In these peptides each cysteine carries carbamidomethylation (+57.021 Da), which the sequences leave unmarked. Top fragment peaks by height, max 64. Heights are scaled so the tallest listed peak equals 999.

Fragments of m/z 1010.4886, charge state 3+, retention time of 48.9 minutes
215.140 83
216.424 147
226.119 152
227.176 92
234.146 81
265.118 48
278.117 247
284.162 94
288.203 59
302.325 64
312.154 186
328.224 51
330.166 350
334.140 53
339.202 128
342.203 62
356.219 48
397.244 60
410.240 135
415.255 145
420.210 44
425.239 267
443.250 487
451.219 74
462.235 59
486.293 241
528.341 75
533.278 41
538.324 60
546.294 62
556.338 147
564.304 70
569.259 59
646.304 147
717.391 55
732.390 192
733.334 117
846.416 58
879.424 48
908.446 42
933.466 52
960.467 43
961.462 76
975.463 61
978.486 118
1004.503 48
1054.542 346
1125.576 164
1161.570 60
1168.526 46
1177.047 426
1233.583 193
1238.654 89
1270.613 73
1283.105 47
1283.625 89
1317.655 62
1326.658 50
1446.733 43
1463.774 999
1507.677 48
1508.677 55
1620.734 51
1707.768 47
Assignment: LSTYVLPEMNRPNSSAFFEISPEADSK
How sure: 90%
PTMs: none; Chemical formula: C134H205N33O45S; Calculated mass: 3028.4488 Da; Precursor error: -1.6 ppm; Explained intensity: 19%; Measured neutral mass: 3028.444 Da
What each peak is: 234.146 is y2 | 284.162 is b3-H2O | 420.210 is y4 | 546.294 is b5-H2O | 564.304 is b5 | 646.304 is y6 | 733.334 is y7 | 846.416 is y8 | 975.463 is y9 | 1004.503 is prec-H2O^3 | 1168.526 is y21-NH3^2 | 1177.047 is y21^2 | 1233.583 is y22^2 | 1283.105 is y23^2 | 1707.768 is y16-H2O

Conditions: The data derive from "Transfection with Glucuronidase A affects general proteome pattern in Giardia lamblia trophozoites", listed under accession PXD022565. Organism: Giardia duodenalis assemblage B. The sample: strain: WBC6; material: trophozoites; genotype: wild type (untransfected); medium: modified TYI-S-33. Proteins were proteolysed with trypsin. Fragment spectra were generated by HCD and measured on Q Exactive HF.